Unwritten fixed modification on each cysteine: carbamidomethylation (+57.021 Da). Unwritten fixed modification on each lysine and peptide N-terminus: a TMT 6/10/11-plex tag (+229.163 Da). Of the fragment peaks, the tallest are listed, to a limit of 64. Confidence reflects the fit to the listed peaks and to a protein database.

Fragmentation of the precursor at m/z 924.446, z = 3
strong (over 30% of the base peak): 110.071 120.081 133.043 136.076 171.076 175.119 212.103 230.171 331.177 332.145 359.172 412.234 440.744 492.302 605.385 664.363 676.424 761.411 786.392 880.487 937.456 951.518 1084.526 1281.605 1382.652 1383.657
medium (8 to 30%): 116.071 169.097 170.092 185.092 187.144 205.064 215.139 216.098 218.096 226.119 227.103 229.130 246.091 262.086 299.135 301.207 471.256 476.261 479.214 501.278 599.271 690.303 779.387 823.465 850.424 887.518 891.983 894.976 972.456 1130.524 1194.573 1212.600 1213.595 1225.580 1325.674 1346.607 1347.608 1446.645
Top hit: YVIAM(ox)GACTITGGM(ox)FSADSTTTVR
ID confidence: 0.99
Molecular formula: C114[13C]4H192N29[15N]O40S3; Calculated monoisotopic mass: 2770.3179 Da; Intensity explained: 49%; Cleavages seen: 14 of 23; Species: Synechococcus elongatus; Order not shown by the fragments: Y1-V2, C8-T9, T11-M14, S19-V23
Peak identities:
- 120.08: imm F
- 133.04: imm C(cam)
- 136.08: imm Y
- 175.12: y1
- 216.10: int(TGG)
- 230.17: intact tag
- 262.09: int(GGM(ox))
- 492.30: b2
- 605.39: b3
- 664.36: y6
- 676.42: b4
- 779.39: y7
- 823.47: b5
- 850.42: y8
- 880.49: b6
- 887.52: b7-64
- 937.46: y9
- 951.52: b7
- 1084.53: y10
- 1194.57: b9-18
- 1212.60: b9
- 1213.60: b9 isotope
- 1281.61: y13-64
- 1325.67: b10
- 1382.65: y14-64
- 1383.66: y14-64 isotope
- 1446.65: y14

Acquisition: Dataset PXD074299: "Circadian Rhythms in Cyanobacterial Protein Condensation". Species of origin: Synechococcus elongatus PCC 7942 = FACHB-805. Pellet and supernatant proteins chloroform-methanol extracted, trypsin digested, TMT labelled and fractionated; nano C18 Reprosil column, 180 min ACN gradient, Orbitrap Fusion Lumos DDA top20 HCD. Sample conditions: strain: PCC 7942; time: dawn; extract: soluble supernatant fraction. The sample was digested using trypsin. MS2 spectra: HCD, acquired on Orbitrap Fusion Lumos.